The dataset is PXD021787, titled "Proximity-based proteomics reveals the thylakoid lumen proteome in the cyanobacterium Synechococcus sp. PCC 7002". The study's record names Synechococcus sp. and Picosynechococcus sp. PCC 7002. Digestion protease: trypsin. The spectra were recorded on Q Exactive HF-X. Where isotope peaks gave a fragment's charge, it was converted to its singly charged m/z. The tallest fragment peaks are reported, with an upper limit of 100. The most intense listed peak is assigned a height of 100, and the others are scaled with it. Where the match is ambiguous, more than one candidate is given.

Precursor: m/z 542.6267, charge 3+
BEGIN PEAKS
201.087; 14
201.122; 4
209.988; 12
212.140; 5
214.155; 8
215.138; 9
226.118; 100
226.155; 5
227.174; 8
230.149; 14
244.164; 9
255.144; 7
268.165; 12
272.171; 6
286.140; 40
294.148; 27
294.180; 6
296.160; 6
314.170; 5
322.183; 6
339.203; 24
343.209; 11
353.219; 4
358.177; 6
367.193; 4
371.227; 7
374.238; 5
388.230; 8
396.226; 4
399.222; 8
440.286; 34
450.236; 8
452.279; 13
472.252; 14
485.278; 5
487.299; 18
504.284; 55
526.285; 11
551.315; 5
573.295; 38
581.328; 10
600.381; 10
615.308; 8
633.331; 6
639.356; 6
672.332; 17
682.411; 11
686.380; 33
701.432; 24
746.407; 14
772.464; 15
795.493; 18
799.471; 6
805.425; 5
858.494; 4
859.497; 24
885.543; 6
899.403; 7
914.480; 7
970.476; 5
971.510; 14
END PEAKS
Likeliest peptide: VFAHALTTLAENNPK (very likely)
PTMs: none; Molecular formula: C73H116N20O22; Error: +0.6 ppm; Bonds covered: 5 of 14; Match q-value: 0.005; Protein match: 1-deoxy-D-xylulose-5-phosphate synthase (dxs, B1XKC5); Residues the ladder does not order: V1-A5, T7-L9, A10-E11, P14-K15
Peak assignments: 226.155 y2-18, 244.164 y2, 472.252 y4, 504.284 b10-18^2, 526.285 b5, 639.356 b6, 672.332 y6, 970.476 y9-17